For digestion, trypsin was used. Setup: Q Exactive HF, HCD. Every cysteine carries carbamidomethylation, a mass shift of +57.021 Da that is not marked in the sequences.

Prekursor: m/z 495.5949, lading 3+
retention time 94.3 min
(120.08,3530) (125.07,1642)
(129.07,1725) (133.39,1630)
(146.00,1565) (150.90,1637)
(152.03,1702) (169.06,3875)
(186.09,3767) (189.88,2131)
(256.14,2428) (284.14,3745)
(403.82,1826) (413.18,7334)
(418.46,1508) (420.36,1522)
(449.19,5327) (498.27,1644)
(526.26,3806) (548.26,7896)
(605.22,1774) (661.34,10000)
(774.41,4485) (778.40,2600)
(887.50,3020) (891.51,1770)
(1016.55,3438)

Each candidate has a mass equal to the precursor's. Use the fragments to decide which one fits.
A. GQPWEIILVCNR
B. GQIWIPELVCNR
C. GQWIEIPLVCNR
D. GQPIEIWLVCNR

A, sequence GQPWEIILVCNR.

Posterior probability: 99%
Peak assignments:
mz,ion
169.06,b2-NH3
186.09,b2
256.14,internal-PW-CO
284.14,internal-PW
449.19,y3
526.26,internal-PWEI
548.26,y4
661.34,y5
774.41,y6
887.50,y7
1016.55,y8